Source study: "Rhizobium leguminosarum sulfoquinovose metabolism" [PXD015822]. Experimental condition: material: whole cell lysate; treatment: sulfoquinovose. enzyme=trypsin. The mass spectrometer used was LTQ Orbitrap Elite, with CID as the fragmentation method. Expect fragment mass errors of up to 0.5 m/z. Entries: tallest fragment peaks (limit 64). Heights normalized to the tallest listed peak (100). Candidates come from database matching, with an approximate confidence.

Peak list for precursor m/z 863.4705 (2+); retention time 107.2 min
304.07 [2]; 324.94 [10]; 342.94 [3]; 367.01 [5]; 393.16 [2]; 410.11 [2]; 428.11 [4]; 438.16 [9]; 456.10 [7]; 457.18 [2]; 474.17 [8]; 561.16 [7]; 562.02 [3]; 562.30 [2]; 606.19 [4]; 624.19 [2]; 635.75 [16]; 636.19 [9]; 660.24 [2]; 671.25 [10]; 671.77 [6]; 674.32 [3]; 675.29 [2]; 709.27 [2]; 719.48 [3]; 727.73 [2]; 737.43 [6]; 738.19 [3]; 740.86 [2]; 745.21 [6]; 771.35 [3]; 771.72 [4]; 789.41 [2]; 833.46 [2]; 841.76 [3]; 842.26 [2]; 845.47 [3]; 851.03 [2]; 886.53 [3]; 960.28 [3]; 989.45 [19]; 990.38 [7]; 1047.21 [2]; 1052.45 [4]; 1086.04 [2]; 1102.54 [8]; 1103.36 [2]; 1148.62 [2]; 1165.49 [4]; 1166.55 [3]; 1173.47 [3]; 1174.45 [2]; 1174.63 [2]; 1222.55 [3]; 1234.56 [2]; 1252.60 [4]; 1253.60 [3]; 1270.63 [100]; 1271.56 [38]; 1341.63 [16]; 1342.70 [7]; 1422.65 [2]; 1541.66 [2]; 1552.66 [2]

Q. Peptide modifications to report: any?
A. No.

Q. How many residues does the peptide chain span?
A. Residues: 17.

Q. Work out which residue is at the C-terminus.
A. Arginine [R].

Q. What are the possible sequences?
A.
- ALSIAPAIEDALSGIER [high, 99%]

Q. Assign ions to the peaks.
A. y_2 (304.07), y_4 (474.17), y_5 (561.16), y_6 (674.32), y_7 (745.21), y_9 (989.45), y_10 (1102.54), y_11 (1173.47), y_12 (1270.63), y_12++ (635.75), y_13 (1341.63), y_13++ (671.25), y_14++ (727.73), y_15 (1541.66), y_15++ (771.35), b_7 (624.19), b_8 (737.43), b_11 (1052.45), b_12 (1165.49), b_15 (1422.65), b_4-H2O (367.01), b_5-H2O (438.16), b_7-H2O (606.19), b_13-H2O (1234.56), a_5 (428.11), y_5 13C (562.02), y_9 13C (990.38), y_10 13C (1103.36), b_12 13C (1166.55), y_11 13C (1174.45), y_12 13C (1271.56), y_13 13C (1342.70)